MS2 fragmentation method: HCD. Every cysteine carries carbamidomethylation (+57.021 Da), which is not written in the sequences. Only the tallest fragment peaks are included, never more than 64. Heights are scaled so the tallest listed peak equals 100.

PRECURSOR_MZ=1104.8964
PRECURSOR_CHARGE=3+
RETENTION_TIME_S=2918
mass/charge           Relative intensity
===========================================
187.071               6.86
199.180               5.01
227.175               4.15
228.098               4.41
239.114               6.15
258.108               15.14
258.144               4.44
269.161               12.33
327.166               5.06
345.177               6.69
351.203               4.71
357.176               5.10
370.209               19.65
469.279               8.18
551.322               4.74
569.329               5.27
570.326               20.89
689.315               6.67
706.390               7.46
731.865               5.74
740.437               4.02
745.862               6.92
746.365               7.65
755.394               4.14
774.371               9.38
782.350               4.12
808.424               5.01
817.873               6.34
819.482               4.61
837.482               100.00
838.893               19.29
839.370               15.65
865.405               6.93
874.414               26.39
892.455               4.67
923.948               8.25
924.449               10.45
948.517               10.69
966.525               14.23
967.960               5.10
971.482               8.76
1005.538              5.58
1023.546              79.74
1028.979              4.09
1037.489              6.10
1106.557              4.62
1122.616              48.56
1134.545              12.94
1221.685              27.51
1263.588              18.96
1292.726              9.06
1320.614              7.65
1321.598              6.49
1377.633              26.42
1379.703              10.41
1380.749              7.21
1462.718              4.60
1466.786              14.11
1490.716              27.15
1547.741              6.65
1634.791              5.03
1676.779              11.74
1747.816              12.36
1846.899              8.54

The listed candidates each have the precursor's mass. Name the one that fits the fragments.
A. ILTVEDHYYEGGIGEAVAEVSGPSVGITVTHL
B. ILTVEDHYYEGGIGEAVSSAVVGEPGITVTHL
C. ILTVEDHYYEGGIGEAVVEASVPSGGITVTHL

The answer is B.

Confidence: confident
Labelled peaks:
187.071 → internal EG
199.180 → a2
227.175 → b2
239.114 → internal TH
258.108 → internal GEA
258.144 → internal AVS
269.161 → y2
345.177 → internal AVSS
357.176 → internal EGGI
370.209 → y3
469.279 → y4
569.329 → internal PGITVT
570.326 → y5
689.315 → b12 2+
740.437 → y7
745.862 → b13 2+
746.365 → b13 2+ isotope
774.371 → b14 2+
808.424 → b7
837.482 → y8
838.893 → b15 2+
865.405 → b16-H2O 2+
874.414 → b16 2+
923.948 → b17 2+
924.449 → b17 2+ isotope
948.517 → y9-H2O
966.525 → y9
971.482 → b8
1005.538 → y10-H2O
1023.546 → y10
1037.489 → b20-H2O 2+
1106.557 → a9
1122.616 → y11
1134.545 → b9
1221.685 → y12
1263.588 → b10
1292.726 → y13
1320.614 → b11
1377.633 → b12
1462.718 → a13
1466.786 → y15
1490.716 → b13
1547.741 → b14
1676.779 → b15
1747.816 → b16
1846.899 → b17